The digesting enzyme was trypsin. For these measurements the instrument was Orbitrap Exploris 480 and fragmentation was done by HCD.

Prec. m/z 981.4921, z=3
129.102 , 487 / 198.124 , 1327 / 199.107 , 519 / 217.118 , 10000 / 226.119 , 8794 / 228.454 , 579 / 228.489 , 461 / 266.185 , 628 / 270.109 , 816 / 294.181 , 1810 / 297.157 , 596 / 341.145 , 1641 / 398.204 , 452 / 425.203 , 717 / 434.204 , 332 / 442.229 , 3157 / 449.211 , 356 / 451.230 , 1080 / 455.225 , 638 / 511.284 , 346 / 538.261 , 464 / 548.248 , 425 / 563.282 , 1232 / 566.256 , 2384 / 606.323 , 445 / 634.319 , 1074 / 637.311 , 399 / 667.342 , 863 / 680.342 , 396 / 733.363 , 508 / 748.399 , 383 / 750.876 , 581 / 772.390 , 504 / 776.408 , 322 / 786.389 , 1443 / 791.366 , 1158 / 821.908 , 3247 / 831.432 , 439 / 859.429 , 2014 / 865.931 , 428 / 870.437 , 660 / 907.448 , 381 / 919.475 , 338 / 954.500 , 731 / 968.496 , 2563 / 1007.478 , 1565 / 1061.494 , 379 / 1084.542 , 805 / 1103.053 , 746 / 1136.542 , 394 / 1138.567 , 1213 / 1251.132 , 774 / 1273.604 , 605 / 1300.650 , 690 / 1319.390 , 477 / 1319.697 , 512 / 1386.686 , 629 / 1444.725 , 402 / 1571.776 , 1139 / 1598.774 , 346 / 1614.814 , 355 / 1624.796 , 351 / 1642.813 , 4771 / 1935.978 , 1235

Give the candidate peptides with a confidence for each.
TPAQLAGHMQTHLGGAAPPVPGDAPQPQPT
Estimated probability: 0.99

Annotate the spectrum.
* 198.124 = internal PQ-CO
* 199.107 = b(2)
* 217.118 = y(2)
* 226.119 = internal PQ
* 270.109 = internal PGD
* 294.181 = internal PPV
* 297.157 = internal PAQ
* 341.145 = internal PGDA
* 398.204 = b(4)
* 425.203 = y(4)-NH3
* 442.229 = y(4)
* 451.230 = internal PQPQ
* 511.284 = b(5)
* 563.282 = internal PPVPGD
* 566.256 = internal PGDAPQ
* 637.311 = b(12)^2
* 667.342 = y(6)
* 750.876 = b(15)^2
* 776.408 = b(8)
* 786.389 = b(16)^2
* 821.908 = b(17)^2
* 870.437 = b(18)^2
* 907.448 = b(9)
* 968.496 = b(20)^2
* 1007.478 = y(10)
* 1103.053 = b(23)^2
* 1136.542 = b(11)
* 1138.567 = b(24)^2
* 1251.132 = b(26)^2
* 1273.604 = b(12)
* 1300.650 = y(13)
* 1386.686 = b(13)
* 1571.776 = b(16)
* 1614.814 = a(17)
* 1624.796 = b(17)-H2O
* 1642.813 = b(17)
* 1935.978 = b(20)

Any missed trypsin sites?
Missed cleavages: none.

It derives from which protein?
Isoform 2 of Myc-associated zinc finger protein (MAZ, P56270-2), residues 463 to 492.

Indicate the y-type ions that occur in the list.
y2, y4, y6, y10 and y13.